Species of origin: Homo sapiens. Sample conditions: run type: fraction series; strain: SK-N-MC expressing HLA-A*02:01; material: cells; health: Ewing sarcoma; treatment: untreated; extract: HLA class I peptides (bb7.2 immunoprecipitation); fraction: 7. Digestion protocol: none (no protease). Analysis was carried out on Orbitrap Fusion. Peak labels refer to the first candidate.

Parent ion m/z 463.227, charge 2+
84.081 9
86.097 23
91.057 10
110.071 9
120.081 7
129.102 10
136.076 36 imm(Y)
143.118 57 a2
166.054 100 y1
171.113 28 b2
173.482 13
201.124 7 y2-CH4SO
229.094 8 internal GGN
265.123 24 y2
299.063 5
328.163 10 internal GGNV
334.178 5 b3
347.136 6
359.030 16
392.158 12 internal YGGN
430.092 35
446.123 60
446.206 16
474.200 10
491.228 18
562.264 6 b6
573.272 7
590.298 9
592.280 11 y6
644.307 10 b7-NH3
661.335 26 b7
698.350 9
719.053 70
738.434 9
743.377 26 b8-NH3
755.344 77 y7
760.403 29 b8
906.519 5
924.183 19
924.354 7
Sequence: AVYGGNVVM[Oxidation]
Reliability: almost certain
Other contenders: none close
Mods: oxidation on M9
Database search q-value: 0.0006
Source protein: Probable helicase with zinc finger domain (HELZ, P42694)
Position in protein: 1197-1205
Organism: Homo sapiens
Measured neutral mass: 924.439 Da
Stretches of unproven order: A1-V2, G4-N6